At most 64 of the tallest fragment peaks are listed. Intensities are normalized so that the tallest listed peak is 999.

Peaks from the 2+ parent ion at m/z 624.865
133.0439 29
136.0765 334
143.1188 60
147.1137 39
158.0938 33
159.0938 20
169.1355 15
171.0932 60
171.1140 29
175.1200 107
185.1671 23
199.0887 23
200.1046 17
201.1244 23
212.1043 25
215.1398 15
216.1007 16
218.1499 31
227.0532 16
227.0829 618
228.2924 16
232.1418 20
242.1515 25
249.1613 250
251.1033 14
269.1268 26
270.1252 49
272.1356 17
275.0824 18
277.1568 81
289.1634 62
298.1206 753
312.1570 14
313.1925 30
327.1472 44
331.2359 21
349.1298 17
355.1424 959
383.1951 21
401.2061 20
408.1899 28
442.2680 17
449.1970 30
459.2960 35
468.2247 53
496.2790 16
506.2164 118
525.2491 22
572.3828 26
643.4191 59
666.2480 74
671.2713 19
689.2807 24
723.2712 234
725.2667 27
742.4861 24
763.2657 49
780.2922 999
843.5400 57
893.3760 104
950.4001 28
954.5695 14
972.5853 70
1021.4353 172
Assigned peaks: imm(Y) = 136.0765, a2 = 249.1613, b2 = 277.1568, y9 = 972.5853, y6 = 643.4191, y8 = 843.5400, y1 = 147.1137, y4 = 459.2960, y2 = 218.1499, y5 = 572.3828, y7 = 742.4861, y2-NH3 = 201.1244, y3 = 331.2359, y4-NH3 = 442.2680, y9-H2O = 954.5695
Ranking:
1. YLETVAIQIAK | 0.99
Modifications: none; Calculated mass: 1247.7125 Da; Intensity explained: 17%; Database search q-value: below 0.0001; Taxon: Bombyx mori; Neutral mass: 1247.715 Da; Residues the ladder does not order: Y1-L2

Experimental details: The specimen is from Bombyx mori. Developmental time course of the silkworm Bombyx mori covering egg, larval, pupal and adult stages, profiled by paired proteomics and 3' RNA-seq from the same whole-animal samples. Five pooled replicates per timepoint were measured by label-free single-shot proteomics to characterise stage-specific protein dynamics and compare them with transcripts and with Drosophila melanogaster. Enzyme: trypsin. Run on Orbitrap Exploris 480, fragmented with HCD.